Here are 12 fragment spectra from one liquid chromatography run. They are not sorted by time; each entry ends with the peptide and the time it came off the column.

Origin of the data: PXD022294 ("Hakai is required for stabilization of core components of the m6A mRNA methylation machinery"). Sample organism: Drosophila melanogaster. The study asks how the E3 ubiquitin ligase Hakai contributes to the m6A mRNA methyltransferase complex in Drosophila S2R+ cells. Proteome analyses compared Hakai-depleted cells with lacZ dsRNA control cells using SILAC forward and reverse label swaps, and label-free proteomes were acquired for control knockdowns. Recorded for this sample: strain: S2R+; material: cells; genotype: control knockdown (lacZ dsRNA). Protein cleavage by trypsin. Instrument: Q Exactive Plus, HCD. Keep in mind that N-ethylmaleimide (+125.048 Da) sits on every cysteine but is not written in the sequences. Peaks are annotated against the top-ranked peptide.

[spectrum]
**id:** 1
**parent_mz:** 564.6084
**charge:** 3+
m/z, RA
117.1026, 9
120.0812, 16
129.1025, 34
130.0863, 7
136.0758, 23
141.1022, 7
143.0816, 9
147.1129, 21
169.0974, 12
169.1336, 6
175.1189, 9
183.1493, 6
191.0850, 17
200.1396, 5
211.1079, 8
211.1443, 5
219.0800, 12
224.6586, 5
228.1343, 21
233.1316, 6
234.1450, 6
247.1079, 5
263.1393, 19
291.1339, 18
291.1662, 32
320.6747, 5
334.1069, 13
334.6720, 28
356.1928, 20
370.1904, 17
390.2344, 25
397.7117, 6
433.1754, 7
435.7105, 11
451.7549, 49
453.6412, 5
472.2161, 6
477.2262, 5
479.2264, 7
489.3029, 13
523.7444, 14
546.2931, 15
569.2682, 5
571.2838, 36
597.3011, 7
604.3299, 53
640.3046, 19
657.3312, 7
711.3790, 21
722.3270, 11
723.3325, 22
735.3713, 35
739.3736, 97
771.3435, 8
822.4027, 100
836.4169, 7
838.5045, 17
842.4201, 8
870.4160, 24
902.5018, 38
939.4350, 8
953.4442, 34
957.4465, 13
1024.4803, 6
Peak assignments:
822.40 y8
739.37 b7
604.33 y6
571.28 b5
735.37 y7
129.10 a2
953.44 y9
291.17 y3
334.67 b6++
390.23 y4
870.42 b8
711.38 a7
147.11 y1
370.19 b7++
191.09 int(MS-CO)
334.11 int(SMD)
489.30 y5
957.45 b9
169.10 int(PA)
219.08 int(MS)
435.71 b8++
939.44 b9-H2O
842.42 a8
433.18 int(SMDV)
130.09 y1-NH3
141.10 int(PA-CO)
479.23 b9++
1024.48 y10
234.15 y2
472.22 int(GREE)
477.23 y9++
What it could be: {"VGREEPAMSMDVVGSK": "99%"}
Recorded at 94.9 min

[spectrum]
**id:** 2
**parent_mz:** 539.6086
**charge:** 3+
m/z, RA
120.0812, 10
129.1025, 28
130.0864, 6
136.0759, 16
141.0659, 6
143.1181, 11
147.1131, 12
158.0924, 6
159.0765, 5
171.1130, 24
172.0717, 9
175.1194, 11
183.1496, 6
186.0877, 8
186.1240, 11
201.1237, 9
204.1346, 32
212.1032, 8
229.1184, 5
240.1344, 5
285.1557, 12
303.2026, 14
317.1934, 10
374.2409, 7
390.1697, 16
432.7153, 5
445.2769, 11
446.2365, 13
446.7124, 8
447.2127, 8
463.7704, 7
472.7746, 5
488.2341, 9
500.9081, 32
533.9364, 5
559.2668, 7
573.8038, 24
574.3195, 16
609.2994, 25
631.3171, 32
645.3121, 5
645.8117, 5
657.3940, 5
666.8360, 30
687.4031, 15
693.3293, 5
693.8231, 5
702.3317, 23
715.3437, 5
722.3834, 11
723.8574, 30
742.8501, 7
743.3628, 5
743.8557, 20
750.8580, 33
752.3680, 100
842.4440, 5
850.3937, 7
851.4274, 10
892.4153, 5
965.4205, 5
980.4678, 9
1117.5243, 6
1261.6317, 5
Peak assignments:
752.37 y15++
204.13 y2
631.32 y12++
723.86 y14++
666.84 y13++
129.10 y1-H2O
573.80 y11++
171.11 b2
743.86 y15-NH3++
574.32 y6
687.40 y7
303.20 y3
147.11 y1
285.16 b3
445.28 y5
143.12 a2
186.12 y2-H2O
172.07 int(GN)
186.09 int(NA)
463.77 y9-H2O++
374.24 y4
158.09 int(NA-CO)
130.09 y1-NH3
743.36 y15-H2O++
533.94 precursor-NH3+++
472.77 y9++
1261.63 y12
715.34 y14-NH3++
What it could be: {"LGNADSDEKLEAAVGK": "99%"}
Probably mixed in: IPNATHEEIYEAAR, 3+, precursor 538.60. Ions: y1 175.12, y3 317.19, y4 446.24, y5 609.30, y6 722.38, y7 851.43, b8 892.42, y8 980.47, y9 1117.52
Recorded at 82.8 min

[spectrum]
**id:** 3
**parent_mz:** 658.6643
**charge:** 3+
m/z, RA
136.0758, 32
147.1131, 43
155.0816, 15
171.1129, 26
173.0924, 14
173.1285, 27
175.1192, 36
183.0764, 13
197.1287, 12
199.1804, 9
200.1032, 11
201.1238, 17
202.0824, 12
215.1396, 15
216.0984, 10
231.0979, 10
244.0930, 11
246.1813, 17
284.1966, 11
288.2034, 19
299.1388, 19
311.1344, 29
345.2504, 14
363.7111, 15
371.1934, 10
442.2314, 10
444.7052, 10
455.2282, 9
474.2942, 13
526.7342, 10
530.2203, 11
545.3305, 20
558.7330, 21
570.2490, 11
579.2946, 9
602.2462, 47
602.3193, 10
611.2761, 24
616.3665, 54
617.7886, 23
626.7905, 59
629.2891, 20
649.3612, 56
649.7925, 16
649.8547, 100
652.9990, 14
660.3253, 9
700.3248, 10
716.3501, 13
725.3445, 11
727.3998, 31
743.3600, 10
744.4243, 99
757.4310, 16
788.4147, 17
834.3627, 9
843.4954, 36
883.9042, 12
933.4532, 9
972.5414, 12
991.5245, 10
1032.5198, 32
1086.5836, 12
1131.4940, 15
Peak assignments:
744.42 y7
616.37 y6
147.11 y1
843.50 y8
727.40 y7-NH3
311.13 b3-H2O
173.13 y3++
611.28 b6-H2O
545.33 y5
629.29 b6
246.18 y2
363.71 y7-H2O++
1131.49 b11
173.09 a2
345.25 y3
183.08 b2-H2O
474.29 y4
972.54 y9
1086.58 y10
530.22 b5
700.32 b7
371.19 int(AAEV)
What it could be: {"EAQSNVATSNEVQAAEVVK": "99%"}
Recorded at 96.6 min

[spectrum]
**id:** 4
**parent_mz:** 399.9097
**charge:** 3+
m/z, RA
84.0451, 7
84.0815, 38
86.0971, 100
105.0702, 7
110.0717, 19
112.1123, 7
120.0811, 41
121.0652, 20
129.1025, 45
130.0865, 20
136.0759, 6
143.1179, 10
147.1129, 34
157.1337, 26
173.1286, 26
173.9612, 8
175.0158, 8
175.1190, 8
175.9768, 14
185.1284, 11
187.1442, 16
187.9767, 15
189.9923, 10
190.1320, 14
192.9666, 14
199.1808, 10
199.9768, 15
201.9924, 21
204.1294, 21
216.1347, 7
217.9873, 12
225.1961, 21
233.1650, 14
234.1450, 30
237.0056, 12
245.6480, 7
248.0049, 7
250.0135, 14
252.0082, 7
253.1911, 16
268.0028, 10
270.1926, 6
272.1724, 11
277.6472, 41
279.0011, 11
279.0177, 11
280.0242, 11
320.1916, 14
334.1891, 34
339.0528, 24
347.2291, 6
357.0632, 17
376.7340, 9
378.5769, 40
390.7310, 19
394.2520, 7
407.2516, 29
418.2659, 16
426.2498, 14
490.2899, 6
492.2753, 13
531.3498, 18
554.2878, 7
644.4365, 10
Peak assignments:
86.10 imm(L/I)
129.10 y1-H2O
277.65 b4++
378.58 precursor-CH4SO+++
84.08 imm(K-NH3)
147.11 y1
334.19 b5++
234.15 y2
407.25 b3
204.13 b3++
130.09 y1-NH3
110.07 imm(H)
390.73 b6++
531.35 y5
418.27 y4
426.25 b7++
644.44 y6
554.29 b4
216.13 y2-H2O
347.23 y3
270.19 b2
490.29 b4-CH4SO
What it could be: {"RLHM[Oxidation]LLAISK": "99%"}
Recorded at 74.8 min

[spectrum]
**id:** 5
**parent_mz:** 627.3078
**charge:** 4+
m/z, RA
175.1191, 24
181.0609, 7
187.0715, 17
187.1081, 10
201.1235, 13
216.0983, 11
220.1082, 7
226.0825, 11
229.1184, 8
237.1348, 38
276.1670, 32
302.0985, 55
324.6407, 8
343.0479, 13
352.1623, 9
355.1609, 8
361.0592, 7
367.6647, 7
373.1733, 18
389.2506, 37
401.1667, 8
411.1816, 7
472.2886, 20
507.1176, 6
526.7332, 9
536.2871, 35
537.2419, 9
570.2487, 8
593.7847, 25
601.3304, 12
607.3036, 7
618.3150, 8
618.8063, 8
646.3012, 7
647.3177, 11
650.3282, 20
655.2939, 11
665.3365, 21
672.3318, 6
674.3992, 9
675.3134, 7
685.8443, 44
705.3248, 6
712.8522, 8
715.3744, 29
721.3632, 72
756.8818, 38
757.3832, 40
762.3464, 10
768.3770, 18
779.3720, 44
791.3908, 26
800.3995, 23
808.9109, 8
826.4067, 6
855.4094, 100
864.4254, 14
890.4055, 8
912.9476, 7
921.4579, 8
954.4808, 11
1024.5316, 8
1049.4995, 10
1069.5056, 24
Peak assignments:
721.36 b14++
685.84 b13++
779.37 y6
757.38 b15++ 13C
237.13 b2
756.88 b15++
389.25 y3
536.29 y4
276.17 y2
715.37 y6-CH4SO
791.39 b16-H2O++
593.78 b11++
175.12 y1
800.40 b16++
472.29 y4-CH4SO
650.33 b12++
864.43 b17++
601.33 y5-CH4SO
216.10 int(QS)
647.32 y5-H2O
1049.50 b10
762.35 y6-NH3
537.24 b5
352.16 b3
324.64 b6-NH3++
890.41 y7-NH3
712.85 b14-NH3++
367.66 b7-H2O++
411.18 b8-H2O++
What it could be: {"VHDANQSSPLHLAAASQNEM[Oxidation]ITR": "99%"}
Probably mixed in: ADDVSLEDYTK, 2+, precursor 628.29. Ions: b2 187.07, b3 302.10, b4 401.17, y5 655.29, y6 768.38, y7 855.41, y8 954.48, y9 1069.51
Recorded at 95.7 min

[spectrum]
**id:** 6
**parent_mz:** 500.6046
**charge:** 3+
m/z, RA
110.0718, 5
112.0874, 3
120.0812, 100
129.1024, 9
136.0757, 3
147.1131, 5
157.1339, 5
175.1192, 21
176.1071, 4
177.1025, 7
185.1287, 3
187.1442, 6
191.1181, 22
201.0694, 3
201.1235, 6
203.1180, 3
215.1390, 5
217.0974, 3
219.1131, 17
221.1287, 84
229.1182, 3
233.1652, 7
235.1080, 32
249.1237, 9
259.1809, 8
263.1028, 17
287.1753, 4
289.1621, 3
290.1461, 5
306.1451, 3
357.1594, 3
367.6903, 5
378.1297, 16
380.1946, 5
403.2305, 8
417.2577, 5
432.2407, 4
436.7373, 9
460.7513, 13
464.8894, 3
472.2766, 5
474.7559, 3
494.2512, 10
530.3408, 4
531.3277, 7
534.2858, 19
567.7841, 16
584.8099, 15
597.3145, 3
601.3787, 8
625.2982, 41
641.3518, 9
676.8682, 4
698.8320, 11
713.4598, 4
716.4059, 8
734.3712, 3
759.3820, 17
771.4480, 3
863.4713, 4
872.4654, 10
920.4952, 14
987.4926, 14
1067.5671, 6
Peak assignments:
120.08 imm(F)
191.12 a2
175.12 y1
534.29 y9++
219.11 b2
584.81 y10++
920.50 y8
460.75 y8++
641.35 y11++
601.38 y5
716.41 y6
1067.57 y9
417.26 y3
676.87 y12++
863.47 y7
432.24 y7++
530.34 y4
306.15 int(TFG)
112.09 imm(R-NH3)
289.16 y2
What it could be: {"FALTFGFDAIKNR": "99%"}
Recorded at 179.0 min

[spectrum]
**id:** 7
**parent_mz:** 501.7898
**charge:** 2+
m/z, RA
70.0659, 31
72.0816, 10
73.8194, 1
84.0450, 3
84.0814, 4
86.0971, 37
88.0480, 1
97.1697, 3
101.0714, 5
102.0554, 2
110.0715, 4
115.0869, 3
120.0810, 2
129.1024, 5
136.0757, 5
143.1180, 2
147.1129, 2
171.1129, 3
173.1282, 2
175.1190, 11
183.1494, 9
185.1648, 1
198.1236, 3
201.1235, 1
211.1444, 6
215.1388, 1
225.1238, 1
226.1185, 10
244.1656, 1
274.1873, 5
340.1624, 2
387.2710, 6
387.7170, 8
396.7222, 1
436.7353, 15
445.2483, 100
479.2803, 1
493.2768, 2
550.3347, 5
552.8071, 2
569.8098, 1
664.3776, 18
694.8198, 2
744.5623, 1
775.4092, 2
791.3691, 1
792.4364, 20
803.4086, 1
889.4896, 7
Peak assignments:
445.25 y7++
86.10 imm(L/I)
70.07 imm(P)
792.44 y6
664.38 y5
436.74 y7-NH3++
175.12 y1
226.12 int(PQ)
72.08 imm(V)
183.15 a2
889.49 y7
211.14 b2
387.27 y3
101.07 imm(Q)
136.08 imm(Y)
550.33 y4
274.19 y2
198.12 int(PQ-CO)
84.05 imm(Q-NH3)
493.28 precursor-NH3++
775.41 y6-NH3
340.16 int(PQN)
396.72 y6++
What it could be: {"LPQNYIVR": "99%"}
Recorded at 91.4 min

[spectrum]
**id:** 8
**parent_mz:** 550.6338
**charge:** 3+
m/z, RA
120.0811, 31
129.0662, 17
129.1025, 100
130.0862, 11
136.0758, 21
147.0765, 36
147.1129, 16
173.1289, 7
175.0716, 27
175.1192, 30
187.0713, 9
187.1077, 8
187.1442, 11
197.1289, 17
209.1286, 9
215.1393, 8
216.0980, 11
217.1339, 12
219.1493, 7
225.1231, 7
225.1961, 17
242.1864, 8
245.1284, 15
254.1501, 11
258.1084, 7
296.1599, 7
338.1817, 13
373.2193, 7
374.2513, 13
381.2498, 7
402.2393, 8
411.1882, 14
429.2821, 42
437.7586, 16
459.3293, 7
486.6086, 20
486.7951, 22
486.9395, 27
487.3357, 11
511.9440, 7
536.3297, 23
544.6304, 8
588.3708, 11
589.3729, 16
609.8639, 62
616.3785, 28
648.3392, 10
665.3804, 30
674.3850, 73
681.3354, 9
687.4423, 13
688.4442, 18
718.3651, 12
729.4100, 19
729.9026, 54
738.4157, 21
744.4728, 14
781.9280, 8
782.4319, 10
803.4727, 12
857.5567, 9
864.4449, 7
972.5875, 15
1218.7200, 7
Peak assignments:
674.39 y11++
609.86 y10++
729.90 y12-NH3++
429.28 y7++
147.08 a2
120.08 imm(F)
665.38 y11-H2O++
175.12 y1
616.38 y5
175.07 b2
536.33 y9++
486.80 y8++
738.42 y12++
729.41 y12-H2O++
972.59 y8
744.47 y6
374.25 y3
487.34 y4
216.10 int(SQ)
782.43 y13++ 13C
857.56 y7
544.63 precursor-H2O+++
781.93 y13++
242.19 int(LK)
258.11 int(QE)
1218.72 y10
What it could be: {"SSQEFVDLKELAKR": "99%"}
Recorded at 116.8 min

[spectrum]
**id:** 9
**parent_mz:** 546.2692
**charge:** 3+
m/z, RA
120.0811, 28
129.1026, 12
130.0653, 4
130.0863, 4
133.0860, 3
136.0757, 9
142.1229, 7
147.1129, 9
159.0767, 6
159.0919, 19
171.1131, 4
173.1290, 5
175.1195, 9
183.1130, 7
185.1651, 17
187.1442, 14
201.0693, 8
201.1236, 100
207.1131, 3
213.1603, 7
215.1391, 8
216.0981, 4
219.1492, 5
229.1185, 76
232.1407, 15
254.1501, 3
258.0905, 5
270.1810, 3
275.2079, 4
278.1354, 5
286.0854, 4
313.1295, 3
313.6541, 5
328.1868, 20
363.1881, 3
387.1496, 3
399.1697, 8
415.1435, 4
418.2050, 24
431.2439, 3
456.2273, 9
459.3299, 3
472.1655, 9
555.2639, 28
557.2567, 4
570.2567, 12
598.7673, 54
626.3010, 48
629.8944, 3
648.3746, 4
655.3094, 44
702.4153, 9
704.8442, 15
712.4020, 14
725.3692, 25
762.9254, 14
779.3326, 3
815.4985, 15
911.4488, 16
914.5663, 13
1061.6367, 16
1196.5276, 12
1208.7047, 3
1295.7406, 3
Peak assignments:
201.12 a2
229.12 b2
598.77 y10++
626.30 y6
655.31 y11++
555.26 y5
725.37 y7
418.21 y4
328.19 b3
159.09 imm(W)
185.17 int(LV-CO)
911.45 y8
232.14 y2
704.84 y12++
570.26 y9++
1196.53 y10
472.17 int(GCW)
175.12 y1
456.23 y8++
399.17 int(LGC)
213.16 int(LV)
278.14 y5++
313.65 y6++
258.09 int(GC-CO)
415.14 int(CW)
286.09 int(GC)
171.11 int(LG)
387.15 int(CW-CO)
270.18 int(VLG)
363.19 y7++
What it could be: {"DLVLGCWVAHGEGR": "99%"}
Recorded at 173.4 min

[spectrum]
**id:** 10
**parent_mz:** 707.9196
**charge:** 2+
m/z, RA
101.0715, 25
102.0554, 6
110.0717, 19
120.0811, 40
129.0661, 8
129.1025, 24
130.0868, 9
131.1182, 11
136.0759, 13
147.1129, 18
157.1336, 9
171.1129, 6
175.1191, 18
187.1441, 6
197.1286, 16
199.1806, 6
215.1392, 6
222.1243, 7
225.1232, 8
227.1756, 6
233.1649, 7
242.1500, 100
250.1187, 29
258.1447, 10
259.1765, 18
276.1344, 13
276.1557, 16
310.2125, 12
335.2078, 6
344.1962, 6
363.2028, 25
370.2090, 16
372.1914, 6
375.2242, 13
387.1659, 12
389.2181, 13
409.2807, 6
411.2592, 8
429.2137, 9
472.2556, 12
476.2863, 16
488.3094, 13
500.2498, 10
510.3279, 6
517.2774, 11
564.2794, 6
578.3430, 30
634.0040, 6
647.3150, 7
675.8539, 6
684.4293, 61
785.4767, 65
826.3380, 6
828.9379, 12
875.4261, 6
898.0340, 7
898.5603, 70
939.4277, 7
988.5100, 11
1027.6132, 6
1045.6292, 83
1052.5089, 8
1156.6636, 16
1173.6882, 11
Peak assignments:
242.15 b3
1045.63 y9
898.56 y8
785.48 y7
684.43 y6
120.08 imm(F)
578.34 y10-H2O++
101.07 a2
129.10 y1-H2O
147.11 y1
1156.66 y10-NH3
370.21 b4
197.13 int(PV)
276.16 y2
375.22 y3
389.22 int(LQF)
488.31 y4
276.13 int(QF)
310.21 int(PVL)
1173.69 y10
517.28 b5
500.25 b5-NH3
258.14 y2-H2O
130.09 y1-NH3
129.07 b2
411.26 int(LTPV)
409.28 int(PVLV)
1027.61 y9-H2O
215.14 int(LT)
187.14 int(LT-CO)
102.06 imm(E)
What it could be: {"GALQFLTPVLVEK": "99%"}
Recorded at 200.7 min

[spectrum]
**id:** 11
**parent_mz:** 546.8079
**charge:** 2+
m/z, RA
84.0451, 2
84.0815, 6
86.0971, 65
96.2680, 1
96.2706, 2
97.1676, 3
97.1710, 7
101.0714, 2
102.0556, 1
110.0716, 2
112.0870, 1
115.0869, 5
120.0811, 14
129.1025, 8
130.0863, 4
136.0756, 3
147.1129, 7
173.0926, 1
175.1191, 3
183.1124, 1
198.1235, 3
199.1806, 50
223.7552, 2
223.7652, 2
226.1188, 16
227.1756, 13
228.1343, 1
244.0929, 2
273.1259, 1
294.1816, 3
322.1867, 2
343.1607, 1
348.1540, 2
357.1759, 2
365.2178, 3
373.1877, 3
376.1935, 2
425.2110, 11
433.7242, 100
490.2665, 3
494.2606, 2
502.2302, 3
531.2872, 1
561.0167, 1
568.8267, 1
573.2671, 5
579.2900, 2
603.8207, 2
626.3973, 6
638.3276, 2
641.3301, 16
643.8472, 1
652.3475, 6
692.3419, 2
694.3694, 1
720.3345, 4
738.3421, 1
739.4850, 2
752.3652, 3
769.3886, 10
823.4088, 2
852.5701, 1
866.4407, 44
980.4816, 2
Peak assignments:
433.72 y7++
86.10 imm(L/I)
199.18 a2
866.44 y7
641.33 y5
226.12 int(PQ)
120.08 imm(F)
227.18 b2
425.21 y7-NH3++
769.39 y6
129.10 y1-H2O
147.11 y1
84.08 imm(K-NH3)
573.27 int(PQFEA)
130.09 y1-NH3
720.33 int(PQFEAF)
365.22 y3
294.18 y2
502.23 int(PQFE)
490.27 y8++
373.19 int(PQF)
752.37 y6-NH3
198.12 int(PQ-CO)
84.05 imm(E-H2O)
348.15 int(FEA)
494.26 y4
376.19 y6-H2O++
101.07 imm(Q)
102.06 imm(E)
What it could be: {"LLPQFEAFK": "99%"}
Recorded at 153.1 min

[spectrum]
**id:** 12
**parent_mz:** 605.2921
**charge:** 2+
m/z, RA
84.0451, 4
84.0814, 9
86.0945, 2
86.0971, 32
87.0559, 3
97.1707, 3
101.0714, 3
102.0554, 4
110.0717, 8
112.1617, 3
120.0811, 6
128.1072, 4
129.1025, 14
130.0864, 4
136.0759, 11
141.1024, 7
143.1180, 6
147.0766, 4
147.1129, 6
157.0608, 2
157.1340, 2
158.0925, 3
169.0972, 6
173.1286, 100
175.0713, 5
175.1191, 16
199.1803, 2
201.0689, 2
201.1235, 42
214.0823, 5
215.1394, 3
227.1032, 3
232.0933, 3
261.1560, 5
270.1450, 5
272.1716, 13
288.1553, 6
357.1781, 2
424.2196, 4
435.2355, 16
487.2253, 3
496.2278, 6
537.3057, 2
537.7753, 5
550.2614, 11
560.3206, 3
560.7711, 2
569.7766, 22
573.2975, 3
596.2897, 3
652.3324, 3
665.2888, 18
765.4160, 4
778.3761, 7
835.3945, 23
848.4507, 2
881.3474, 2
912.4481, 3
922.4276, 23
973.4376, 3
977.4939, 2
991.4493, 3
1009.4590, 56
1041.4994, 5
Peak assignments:
173.13 a2
1009.46 y9
201.12 b2
86.10 imm(L/I)
835.39 y7
922.43 y8
665.29 y5
435.24 y3
175.12 y1
272.17 y2
550.26 y4
136.08 imm(Y)
778.38 y6
288.16 b3
496.23 y9-H2O++
270.15 b3-H2O
175.07 int(SS)
214.08 int(SSG-H2O)
147.08 int(SS-CO)
991.45 y9-H2O
596.29 precursor-H2O++
232.09 int(SSG)
158.09 y1-NH3
157.06 int(SS-H2O)
357.18 b4-H2O
What it could be: {"SLSSGLDDYPR": "99%"}
Recorded at 95.2 min